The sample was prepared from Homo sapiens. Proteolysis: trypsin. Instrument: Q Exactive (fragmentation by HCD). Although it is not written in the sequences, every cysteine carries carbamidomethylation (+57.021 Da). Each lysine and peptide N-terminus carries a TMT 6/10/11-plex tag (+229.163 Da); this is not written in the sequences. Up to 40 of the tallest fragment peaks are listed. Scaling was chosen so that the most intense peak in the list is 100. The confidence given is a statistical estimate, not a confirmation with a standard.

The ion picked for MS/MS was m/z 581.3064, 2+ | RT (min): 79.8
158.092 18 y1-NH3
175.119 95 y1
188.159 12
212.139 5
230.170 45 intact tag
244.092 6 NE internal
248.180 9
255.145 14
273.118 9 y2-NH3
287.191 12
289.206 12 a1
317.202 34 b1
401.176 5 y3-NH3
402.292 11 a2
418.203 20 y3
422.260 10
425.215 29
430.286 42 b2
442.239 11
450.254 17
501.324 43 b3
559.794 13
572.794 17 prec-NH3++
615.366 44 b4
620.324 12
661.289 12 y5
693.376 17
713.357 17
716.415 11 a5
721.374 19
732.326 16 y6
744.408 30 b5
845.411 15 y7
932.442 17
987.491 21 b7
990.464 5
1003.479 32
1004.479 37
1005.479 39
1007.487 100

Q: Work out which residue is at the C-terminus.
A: Arginine, written R.

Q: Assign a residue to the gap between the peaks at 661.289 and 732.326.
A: Peak-to-peak difference 71.037; matches alanine (A), residue mass 71.037.

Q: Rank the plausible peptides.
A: SLANEQDR
How sure: 99%

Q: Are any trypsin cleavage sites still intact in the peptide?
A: Zero.

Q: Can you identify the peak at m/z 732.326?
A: The peak at m/z 732.326 belongs to y6, i.e. the last 6 residues (ANEQDR), charge 1+.